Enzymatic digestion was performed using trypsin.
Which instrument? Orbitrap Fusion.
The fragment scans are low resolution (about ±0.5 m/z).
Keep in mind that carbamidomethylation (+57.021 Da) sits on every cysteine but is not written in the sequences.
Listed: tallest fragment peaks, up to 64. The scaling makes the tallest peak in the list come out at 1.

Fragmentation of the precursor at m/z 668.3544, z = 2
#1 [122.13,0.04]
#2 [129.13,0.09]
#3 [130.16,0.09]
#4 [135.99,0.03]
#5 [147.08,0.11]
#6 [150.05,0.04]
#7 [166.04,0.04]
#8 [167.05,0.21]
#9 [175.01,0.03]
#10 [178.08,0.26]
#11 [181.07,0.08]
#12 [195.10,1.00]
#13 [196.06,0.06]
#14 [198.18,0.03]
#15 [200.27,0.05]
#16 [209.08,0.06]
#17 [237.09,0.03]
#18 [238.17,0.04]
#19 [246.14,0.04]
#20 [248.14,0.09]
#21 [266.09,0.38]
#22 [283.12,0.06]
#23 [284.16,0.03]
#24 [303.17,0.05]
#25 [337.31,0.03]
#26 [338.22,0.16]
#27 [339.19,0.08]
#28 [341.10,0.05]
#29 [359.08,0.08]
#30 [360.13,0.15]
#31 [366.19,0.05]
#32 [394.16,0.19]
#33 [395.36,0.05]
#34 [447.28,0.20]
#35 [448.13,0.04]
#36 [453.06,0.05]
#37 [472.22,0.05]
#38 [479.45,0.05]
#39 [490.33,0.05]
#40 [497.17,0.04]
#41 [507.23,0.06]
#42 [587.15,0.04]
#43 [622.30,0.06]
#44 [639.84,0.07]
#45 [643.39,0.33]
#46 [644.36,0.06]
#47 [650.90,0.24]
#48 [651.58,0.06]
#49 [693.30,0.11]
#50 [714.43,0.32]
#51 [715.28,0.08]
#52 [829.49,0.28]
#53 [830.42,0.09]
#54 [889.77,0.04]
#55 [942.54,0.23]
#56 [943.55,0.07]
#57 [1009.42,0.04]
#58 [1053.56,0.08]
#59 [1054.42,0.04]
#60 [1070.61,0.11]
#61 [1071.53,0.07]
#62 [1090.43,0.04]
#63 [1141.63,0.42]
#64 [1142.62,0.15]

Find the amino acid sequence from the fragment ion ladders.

In neutral form, the 2+ precursor at m/z 668.3544 has a mass of 1334.694 Da.

For the y series, read from the C-terminus and start from water plus a proton (19.018):
y1 147.08: +128.06 = K/Q
y2 246.14: +99.06 = V
y3 303.17: +57.03 = G
y4 360.13: +56.96 = G
y5 447.28: +87.15 = S
y7 643.39: +196.11 = a gap that could be P + V
y8 714.43: +71.04 = A
y9 829.49: +115.06 = D
y10 942.54: +113.05 = L/I
y11 1070.61: +128.07 = K/Q
y12 1141.63: +71.02 = A
The last y ion falls 194.07 short of MH+, which corresponds to a gap that could be G + H, or P + P

b series | from N-terminus | start H+ (1.007):
b2 195.10: +194.09 = a gap that could be G + H, or P + P
b3 266.09: +70.99 = A
b4 394.16: +128.07 = K/Q
b5 507.23: +113.07 = L/I
b6 622.30: +115.07 = D
b7 693.30: +71.00 = A
b 1090.43: +397.13 = a gap of unknown composition
From the end of the b ladder to the whole peptide (MH+, less water): 227.26 = a gap that could be A + R, or K/Q + V, or L/I + N

These singly charged ions give only part of the sequence: {194.09}A(K/Q)LDA{196.11}SGGV(K/Q). Mass does not tell L from I, so L stands for either.

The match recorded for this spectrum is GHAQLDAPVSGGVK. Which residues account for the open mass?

194.09 = GH (calculated 194.080)
196.11 = PV (calculated 196.121)
Calculated mass 1334.694 Da; observed 1334.694 Da.

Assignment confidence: confident
Fragment annotation: 129.13 -> y1-H2O, 147.08 -> y1, 167.05 -> a2, 178.08 -> b2-NH3, 195.10 -> b2, 238.17 -> a3, 246.14 -> y2, 248.14 -> b3-H2O, 266.09 -> b3, 303.17 -> y3, 360.13 -> y4, 366.19 -> a4, 394.16 -> b4, 395.36 -> b4 isotope, 447.28 -> y5, 448.13 -> y5 isotope, 490.33 -> b5-NH3, 507.23 -> b5, 622.30 -> b6, 639.84 -> y13^2+, 643.39 -> y7, 644.36 -> y7 isotope, 693.30 -> b7, 714.43 -> y8, 715.28 -> y8 isotope, 829.49 -> y9, 830.42 -> y9 isotope, 942.54 -> y10, 943.55 -> y10 isotope, 1053.56 -> y11-NH3, 1054.42 -> y11-NH3 isotope, 1070.61 -> y11, 1071.53 -> y11 isotope, 1090.43 -> b12, 1141.63 -> y12, 1142.62 -> y12 isotope